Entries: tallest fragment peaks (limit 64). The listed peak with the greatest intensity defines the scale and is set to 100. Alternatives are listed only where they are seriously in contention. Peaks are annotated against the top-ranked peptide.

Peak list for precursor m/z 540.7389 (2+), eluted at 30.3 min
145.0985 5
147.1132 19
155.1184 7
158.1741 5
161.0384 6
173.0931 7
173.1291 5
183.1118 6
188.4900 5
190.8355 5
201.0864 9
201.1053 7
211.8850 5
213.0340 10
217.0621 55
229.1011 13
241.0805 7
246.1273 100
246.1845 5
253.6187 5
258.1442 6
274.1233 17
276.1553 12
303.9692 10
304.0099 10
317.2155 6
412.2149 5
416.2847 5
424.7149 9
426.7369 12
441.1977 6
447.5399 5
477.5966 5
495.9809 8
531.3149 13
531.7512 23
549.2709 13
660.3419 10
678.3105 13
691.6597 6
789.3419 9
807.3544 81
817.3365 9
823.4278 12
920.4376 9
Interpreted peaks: {"147.1132": "y1 +K", "276.1553": "y2 +E", "549.2709": "y4 +C[Carbamidomethyl]I", "678.3105": "y5 +E", "807.3544": "y6 +E", "920.4376": "y7 +I", "274.1233": "b2 +C[Carbamidomethyl]I", "258.1442": "y2-H2O", "789.3419": "y6-H2O", "246.1273": "a2"}
Assignment: C[Carbamidomethyl]IEEC[Carbamidomethyl]IEK (prob. 0.99)
Molecular formula: C43H73N11O17S2; Mass error: +0.5 ppm; Matched intensity: 47%; Bond coverage: 6 of 7; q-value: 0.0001; Protein's organism: Danio rerio; Order not fixed by the main ion series: C5-I6

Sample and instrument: The sample was obtained from Danio rerio. Sample conditions: material: photoreceptor outer segments (retina); genotype: bbs1 knockout; time: adult, 5 months; extract: sucrose gradient enriched outer segments. Digestion protease: trypsin. Spectra from Q Exactive HF, fragmentation method HCD.